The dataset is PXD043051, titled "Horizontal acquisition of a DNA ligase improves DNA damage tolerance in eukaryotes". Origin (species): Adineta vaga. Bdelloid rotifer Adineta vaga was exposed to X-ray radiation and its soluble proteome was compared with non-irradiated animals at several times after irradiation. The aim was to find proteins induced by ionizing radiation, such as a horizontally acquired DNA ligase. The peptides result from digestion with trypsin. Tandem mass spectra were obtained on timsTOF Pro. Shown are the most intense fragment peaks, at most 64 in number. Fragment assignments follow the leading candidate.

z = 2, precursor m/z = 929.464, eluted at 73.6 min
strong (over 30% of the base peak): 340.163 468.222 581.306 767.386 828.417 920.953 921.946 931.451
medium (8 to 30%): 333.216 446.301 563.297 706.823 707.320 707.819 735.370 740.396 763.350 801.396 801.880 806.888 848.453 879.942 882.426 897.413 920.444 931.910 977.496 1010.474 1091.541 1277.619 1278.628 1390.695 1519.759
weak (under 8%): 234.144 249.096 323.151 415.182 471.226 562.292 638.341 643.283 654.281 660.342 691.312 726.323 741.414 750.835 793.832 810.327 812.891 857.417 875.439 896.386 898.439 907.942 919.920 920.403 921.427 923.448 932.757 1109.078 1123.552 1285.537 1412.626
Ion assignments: y2 = 234.144 | y3 = 333.216 | y4 = 446.301 | y6 = 735.370 | y7 = 848.453 | y8 = 977.496 | y9 = 1091.541 | y10 = 1277.619 | y11 = 1390.695 | y13(2+) = 828.417 | b3 = 340.163 | b4 = 468.222 | b5 = 581.306 | b6 = 767.386 | b8 = 1010.474 | b9 = 1123.552 | b11 = 1412.626 | b11(2+) = 706.823 | b12(2+) = 763.350 | b13(2+) = 812.891 | b5-H2O = 563.297 | precursor-H2O(2+) = 920.444 | precursor-NH3(2+) = 920.953 | b11(2+) M+1 = 707.320 | b11(2+) M+2 = 707.819 | y10 M+1 = 1278.628
Possible peptides:
1. TTHQLWNELC[Carbamidomethyl]ELVSK (prob. 0.99)
PTMs: carbamidomethylation on C10 | Molecular formula: C81H128N22O26S | Theoretical neutral mass: 1856.9091 Da | Share of listed intensity explained: 60% | Backbone bonds with an ion: 11 of 14 | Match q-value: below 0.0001